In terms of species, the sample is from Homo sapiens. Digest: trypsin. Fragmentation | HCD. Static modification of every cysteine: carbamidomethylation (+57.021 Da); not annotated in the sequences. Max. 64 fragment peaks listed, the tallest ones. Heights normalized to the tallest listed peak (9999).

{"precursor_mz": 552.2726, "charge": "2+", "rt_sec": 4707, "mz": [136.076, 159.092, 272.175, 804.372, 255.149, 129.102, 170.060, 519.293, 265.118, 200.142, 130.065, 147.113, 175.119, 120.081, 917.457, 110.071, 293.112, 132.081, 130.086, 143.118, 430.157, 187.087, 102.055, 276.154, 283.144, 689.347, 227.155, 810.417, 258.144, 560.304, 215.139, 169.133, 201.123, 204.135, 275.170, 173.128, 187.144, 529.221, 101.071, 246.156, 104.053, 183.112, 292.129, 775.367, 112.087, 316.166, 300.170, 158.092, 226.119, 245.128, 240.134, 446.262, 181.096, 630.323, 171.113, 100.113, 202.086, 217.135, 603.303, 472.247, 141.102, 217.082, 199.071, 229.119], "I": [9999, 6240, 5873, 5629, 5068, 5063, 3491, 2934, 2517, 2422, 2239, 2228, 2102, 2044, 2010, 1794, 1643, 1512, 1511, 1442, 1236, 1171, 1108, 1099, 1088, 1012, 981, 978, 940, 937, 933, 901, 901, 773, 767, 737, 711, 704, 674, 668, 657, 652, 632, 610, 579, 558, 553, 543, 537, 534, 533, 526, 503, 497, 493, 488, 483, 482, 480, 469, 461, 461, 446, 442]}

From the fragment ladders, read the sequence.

The precursor sits at m/z 552.2726 with charge 2+, so the neutral mass is 1102.531 Da.

We read the y series from the C-terminus, starting from water plus a proton (19.018):
y1 147.113: +128.095 = K
y2 276.154: +129.041 = E
y4 446.262: +170.108 = maybe A + V, or G + L/I; order not shown
y5 560.304: +114.042 = N
y6 689.347: +129.043 = E
y7 804.372: +115.025 = possibly D
y8 917.457: +113.085 = L/I
Delta (MH+ - last y): 186.08 = W

So far the sequence reads WL[115.025]EN[170.108]EK, with masses in place of the unread parts. L stands for leucine or isoleucine, which have the same mass.

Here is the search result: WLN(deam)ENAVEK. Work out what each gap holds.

Gap 115.025 -> N(deam) (115.027)
Gap 170.108 -> AV (170.106)
Total: 1102.529 Da calculated, 1102.531 Da from the precursor.

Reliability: high, 99%
Fragment annotation: y1 (147.113); y2 (276.154); y4 (446.262); y5 (560.304); y6 (689.347); y7 (804.372); y8 (917.457); b2 (300.170); y1-H2O (129.102); y1-NH3 (130.086); y2-H2O (258.144); a2 (272.175); int N(deam)ENA (430.157); immonium E (102.055); immonium W (159.092)